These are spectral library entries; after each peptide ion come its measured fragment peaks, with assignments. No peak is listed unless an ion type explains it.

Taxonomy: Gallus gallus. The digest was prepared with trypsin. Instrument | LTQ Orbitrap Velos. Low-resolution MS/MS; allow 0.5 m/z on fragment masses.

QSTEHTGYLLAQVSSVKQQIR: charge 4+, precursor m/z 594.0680
[429.8,1027] <y7^2>
[473.5,1304] <y8^2>
[522.8,1286] <y9^2>
[544.2,1957] <y4>
[545.3,774] <y4 iso1>
[565.3,879] <b5-H2O>
[622.6,9999] <y11^2>
[672.4,781] <y5>
[673.5,299] <y5 iso1>
[679.2,8407] <y12^2>
[720.4,1288] <y19^3>
[735.8,3347] <y13^2>
[749.2,1012] <y20^3 or b14-H2O^2>
[817.2,1116] <y14^2>
[845.5,1171] <y15^2>
[858.6,397] <y7>
[945.6,571] <y8>
[946.5,272] <y8 iso1>
[1000.5,1102] <b9-NH3>
[1001.5,493] <b9-NH3 iso1>
Match probability: 99%

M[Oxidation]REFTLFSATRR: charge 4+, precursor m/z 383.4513
[175.2,969] <y1>
[295.6,3650] <y5^2>
[318.1,1670] <y8^3>
[331.2,413] <y2>
[341.2,3142] <b5^2>
[425.8,9999] <y7^2>
[433.1,774] <b3>
[476.3,2876] <y8^2>
[580.3,966] <b4>
[681.5,869] <b5>
Match probability: 99%

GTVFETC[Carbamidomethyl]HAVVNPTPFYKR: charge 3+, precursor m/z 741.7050
[355.8,945] <y5^2>
[502.4,557] <b9^2>
[512.0,1191] <y8^2>
[551.9,817] <b10^2>
[561.6,1097] <y9^2>
[613.3,656] <y4>
[656.4,3464] <y16^3>
[689.3,3862] <y17^3>
[710.4,7363] <y5>
[711.4,4062] <y5 iso1>
[715.2,1811] <y12^2>
[795.4,1338] <b7>
[811.6,905] <y6>
[845.7,4831] <y14^2>
[908.5,3979] <y7>
[909.8,4824] <y15^2>
[983.8,9999] <y16^2>
[1003.4,805] <b9>
[1005.5,947] <y8-NH3>
[1022.6,1393] <y8>
[1033.1,884] <y17^2>
[1102.5,1905] <b10>
[1103.6,1216] <b10 iso1>
[1201.6,1312] <b11>
[1202.7,848] <b11 iso1>
[1315.7,716] <b12>
Match probability: 99%